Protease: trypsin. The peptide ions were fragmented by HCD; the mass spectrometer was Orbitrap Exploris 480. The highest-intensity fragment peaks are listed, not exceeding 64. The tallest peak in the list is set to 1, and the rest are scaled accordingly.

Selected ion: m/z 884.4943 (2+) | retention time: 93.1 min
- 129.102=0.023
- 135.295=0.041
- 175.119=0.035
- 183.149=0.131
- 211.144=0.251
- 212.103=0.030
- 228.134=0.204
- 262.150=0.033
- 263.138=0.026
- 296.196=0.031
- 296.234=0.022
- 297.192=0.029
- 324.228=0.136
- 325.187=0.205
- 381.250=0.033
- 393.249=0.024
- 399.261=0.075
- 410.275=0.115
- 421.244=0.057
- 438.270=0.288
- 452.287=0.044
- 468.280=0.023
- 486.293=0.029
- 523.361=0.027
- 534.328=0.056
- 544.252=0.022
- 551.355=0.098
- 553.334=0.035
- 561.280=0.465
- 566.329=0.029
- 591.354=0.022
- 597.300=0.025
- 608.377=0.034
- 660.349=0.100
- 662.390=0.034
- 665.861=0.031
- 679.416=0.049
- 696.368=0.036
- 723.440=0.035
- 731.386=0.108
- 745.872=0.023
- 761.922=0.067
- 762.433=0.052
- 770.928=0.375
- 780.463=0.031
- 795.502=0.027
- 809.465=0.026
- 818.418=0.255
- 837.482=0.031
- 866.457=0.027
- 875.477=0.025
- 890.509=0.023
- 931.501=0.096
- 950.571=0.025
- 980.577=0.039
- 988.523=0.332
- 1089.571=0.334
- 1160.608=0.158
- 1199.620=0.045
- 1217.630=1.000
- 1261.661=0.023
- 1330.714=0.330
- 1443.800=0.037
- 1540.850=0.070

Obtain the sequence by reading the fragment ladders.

A neutral mass of 1766.974 Da follows from the precursor at m/z 884.4943 with charge 2+.

From the C-terminus, the y series, with water plus one proton (19.018) as its origin:
y1 175.119: +156.101 = R
y2 262.150: +87.031 = S
y 561.280: +299.130 = unidentified residues
y 660.349: +99.069 = V
y 731.386: +71.037 = A
y 818.418: +87.032 = S
y 931.501: +113.083 = L/I
y 988.523: +57.022 = G
y 1089.571: +101.048 = T
y 1160.608: +71.037 = A
y 1217.630: +57.022 = G
y 1330.714: +113.084 = L/I
y 1443.800: +113.086 = L/I
y 1540.850: +97.050 = P
How far from the last y ion to MH+? 227.13 = possibly A + R, or L/I + N, or Q + V (order not shown)

b ions in order from the N-terminus, measured from a proton (1.007):
b2 228.134: +227.127 = possibly A + R, or L/I + N, or Q + V (order not shown)
b3 325.187: +97.053 = P
b4 438.270: +113.083 = L/I
b5 551.355: +113.085 = L/I
b6 608.377: +57.022 = G
b7 679.416: +71.039 = A
b8 780.463: +101.047 = T
b9 837.482: +57.019 = G
b10 950.571: +113.089 = L/I

Result: <gap 227.127>PLLGATGLSAV<gap 299.130>SR, incomplete where a mass is shown. Each L may be isoleucine.

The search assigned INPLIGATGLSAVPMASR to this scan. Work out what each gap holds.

IN accounts for the 227.127 gap (calc. 227.127).
PMA accounts for the 299.130 gap (calc. 299.130).
Whole peptide: calculated 1766.971 Da, measured 1766.974.

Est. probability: 0.99
Fragment assignments: {"y1": 175.119, "internal-PL-CO": 183.149, "internal-PL": 211.144, "internal-NP": 212.103, "b2": 228.134, "y2": 262.150, "a3": 297.192, "internal-PLI": 324.228, "b3": 325.187, "internal-PLIG": 381.250, "a4": 410.275, "b4-NH3": 421.244, "b4": 438.270, "internal-PLIGA": 452.287, "a5": 523.361, "b5-NH3": 534.328, "y5-NH3": 544.252, "b5": 551.355, "internal-PLIGAT": 553.334, "y5": 561.280, "b6-NH3": 591.354, "b6": 608.377, "y6": 660.349, "b7-NH3": 662.390, "y14^2": 665.861, "b7": 679.416, "y7": 731.386, "y16-H2O^2": 761.922, "y16^2": 770.928, "b8": 780.463, "y8": 818.418, "b9": 837.482, "y9": 931.501, "b10": 950.571, "y10": 988.523, "y11": 1089.571, "y12": 1160.608, "y13-H2O": 1199.620, "y13": 1217.630, "y14": 1330.714, "y15": 1443.800, "y16": 1540.850}